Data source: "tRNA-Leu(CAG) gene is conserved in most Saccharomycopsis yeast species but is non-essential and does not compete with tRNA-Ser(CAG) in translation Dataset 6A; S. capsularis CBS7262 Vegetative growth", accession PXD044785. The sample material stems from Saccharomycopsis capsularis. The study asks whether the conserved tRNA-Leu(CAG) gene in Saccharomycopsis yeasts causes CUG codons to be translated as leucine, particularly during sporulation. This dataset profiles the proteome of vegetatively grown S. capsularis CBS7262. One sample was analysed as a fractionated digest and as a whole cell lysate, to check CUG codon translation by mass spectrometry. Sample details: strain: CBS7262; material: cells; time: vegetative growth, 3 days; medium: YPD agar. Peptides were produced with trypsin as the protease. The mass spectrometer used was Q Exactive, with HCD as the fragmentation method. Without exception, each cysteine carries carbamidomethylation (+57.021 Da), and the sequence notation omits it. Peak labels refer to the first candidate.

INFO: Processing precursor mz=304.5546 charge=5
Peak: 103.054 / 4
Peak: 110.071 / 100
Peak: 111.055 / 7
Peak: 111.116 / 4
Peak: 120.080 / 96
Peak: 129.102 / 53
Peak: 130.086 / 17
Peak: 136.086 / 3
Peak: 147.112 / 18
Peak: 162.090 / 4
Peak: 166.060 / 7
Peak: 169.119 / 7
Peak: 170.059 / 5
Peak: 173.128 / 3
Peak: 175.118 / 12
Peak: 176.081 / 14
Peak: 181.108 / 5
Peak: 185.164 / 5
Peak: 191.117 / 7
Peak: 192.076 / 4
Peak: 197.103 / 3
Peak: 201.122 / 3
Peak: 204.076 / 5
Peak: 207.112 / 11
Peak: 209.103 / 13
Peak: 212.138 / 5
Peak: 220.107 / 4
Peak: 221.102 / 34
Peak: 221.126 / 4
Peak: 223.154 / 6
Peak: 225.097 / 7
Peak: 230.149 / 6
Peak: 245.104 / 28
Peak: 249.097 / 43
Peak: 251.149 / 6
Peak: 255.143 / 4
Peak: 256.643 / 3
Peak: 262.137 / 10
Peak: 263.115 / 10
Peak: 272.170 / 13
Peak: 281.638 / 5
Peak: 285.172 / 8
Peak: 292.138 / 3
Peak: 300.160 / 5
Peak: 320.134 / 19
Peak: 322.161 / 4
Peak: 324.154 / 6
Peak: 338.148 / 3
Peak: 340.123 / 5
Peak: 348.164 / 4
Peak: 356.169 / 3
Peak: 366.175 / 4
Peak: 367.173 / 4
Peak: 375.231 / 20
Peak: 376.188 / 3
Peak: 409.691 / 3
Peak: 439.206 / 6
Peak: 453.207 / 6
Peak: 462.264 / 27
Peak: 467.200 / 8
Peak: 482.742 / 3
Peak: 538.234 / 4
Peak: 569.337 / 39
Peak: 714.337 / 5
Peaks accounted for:
y1 147.112
y2 262.137
y4(2+) 256.643
y5(2+) 300.160
y6 714.337
y8(2+) 482.742
y8(3+) 322.161
y1-H2O 129.102
y1-NH3 130.086
b2-NH3 249.097
b3-NH3 320.134
b4-NH3 467.200
b5-NH3 538.234
b6-NH3(2+) 338.148
internal HA-CO 181.108
internal SH-CO 197.103
internal HA 209.103
internal HI-CO 223.154
internal SH 225.097
internal HI 251.149
internal DSH 340.123
internal HAF 356.169
internal HID 366.175
internal HIDS 453.207
immonium H 110.071
immonium F 120.080
Possible peptides:
1. QHAFAHIDSHLDK, 99%
Modified residues: none; Formula: C67H99N21O20; Calculated mass: 1517.7375 Da; Precursor mass error: -0.6 ppm; Intensity explained: 57%; Cleavages seen: 6 of 12; From protein: Translation elongation factor EF-3 (DASC09_002270, A0AAV5QDZ7); Protein positions: 740-752; Order not fixed by the main ion series: Q1-A5, H6-I7, H10-L11